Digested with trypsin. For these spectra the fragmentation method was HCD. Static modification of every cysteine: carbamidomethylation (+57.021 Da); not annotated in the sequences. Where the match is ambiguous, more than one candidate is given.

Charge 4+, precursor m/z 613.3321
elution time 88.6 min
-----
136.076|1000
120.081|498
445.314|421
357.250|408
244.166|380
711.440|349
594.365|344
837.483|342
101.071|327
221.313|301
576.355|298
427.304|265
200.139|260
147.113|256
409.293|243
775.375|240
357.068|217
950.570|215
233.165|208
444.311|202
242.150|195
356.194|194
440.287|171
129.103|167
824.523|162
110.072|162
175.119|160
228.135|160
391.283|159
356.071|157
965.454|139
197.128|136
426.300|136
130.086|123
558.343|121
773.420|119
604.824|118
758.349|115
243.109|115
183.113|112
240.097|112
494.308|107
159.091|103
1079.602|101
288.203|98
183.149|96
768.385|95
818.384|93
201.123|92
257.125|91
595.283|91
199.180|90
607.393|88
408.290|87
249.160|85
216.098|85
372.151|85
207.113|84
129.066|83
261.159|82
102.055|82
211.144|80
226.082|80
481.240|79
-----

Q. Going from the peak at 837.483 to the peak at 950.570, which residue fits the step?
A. A difference of 113.087 is observed; it matches leucine or isoleucine (L/I), residue mass 113.084.

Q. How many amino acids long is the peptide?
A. Residues: 20.

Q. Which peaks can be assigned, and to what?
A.
147.113 y1
357.250 y3
494.308 y4
607.393 y5
837.483 y7
950.570 y8
1079.602 y9
228.135 b2
356.194 b3
775.375 b6
129.103 y1-H2O
130.086 y1-NH3
773.420 y13-NH3^2+
595.283 b5-NH3
758.349 b6-NH3
200.139 a2
372.151 int NQE
481.240 int TELH
101.071 Q immonium
102.055 E immonium
110.072 H immonium
136.076 Y immonium

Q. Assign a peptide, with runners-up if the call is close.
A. NLQQQYLQINQEITELHPLK - 99%

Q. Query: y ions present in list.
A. y1, y3, y4, y5, y7, y8 and y9.

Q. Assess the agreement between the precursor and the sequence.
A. The calculated m/z equals 613.3314; accordingly, the error equals +1.1 ppm.